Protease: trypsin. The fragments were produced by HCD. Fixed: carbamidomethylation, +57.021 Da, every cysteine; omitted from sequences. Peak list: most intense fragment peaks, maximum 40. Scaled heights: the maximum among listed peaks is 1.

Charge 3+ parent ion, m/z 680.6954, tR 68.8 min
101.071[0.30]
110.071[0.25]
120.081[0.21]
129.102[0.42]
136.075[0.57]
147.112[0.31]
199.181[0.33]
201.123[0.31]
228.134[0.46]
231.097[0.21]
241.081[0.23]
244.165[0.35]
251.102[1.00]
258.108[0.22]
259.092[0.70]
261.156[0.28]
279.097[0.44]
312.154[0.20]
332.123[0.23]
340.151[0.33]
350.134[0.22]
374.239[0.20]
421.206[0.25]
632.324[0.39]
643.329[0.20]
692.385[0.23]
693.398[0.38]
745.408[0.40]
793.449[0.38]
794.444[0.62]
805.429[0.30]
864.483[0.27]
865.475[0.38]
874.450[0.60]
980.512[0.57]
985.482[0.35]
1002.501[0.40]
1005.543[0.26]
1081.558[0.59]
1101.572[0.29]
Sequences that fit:
1. LLEQHYAEHVGKPFFPK	low, 60%
Observed mass: 2039.064 Da
Matched peaks:
101.071[0.30] = imm Q
110.071[0.25] = imm H
120.081[0.21] = imm F
129.102[0.42] = y1-H2O+
136.075[0.57] = imm Y
147.112[0.31] = y1+
199.181[0.33] = a2+
201.123[0.31] = ?
228.134[0.46] = ?
231.097[0.21] = ?
241.081[0.23] = ?
244.165[0.35] = y2+
251.102[1.00] = ?
258.108[0.22] = ?
259.092[0.70] = ?
261.156[0.28] = ?
279.097[0.44] = ?
312.154[0.20] = ?
332.123[0.23] = ?
340.151[0.33] = ?
350.134[0.22] = ?
374.239[0.20] = ?
421.206[0.25] = ?
632.324[0.39] = ?
643.329[0.20] = ?
692.385[0.23] = ?
693.398[0.38] = ?
745.408[0.40] = ?
793.449[0.38] = ?
794.444[0.62] = ?
805.429[0.30] = ?
864.483[0.27] = ?
865.475[0.38] = ?
874.450[0.60] = ?
980.512[0.57] = ?
985.482[0.35] = ?
1002.501[0.40] = ?
1005.543[0.26] = ?
1081.558[0.59] = ?
1101.572[0.29] = ?
Probable second peptide in the scan: EEVQELEELNK (2+, m/z 680.34): b2+ 259.092, y2+ 261.156, y3+ 374.239, y5+ 632.324, y6+ 745.408, y7+ 874.450, y9+ 1101.572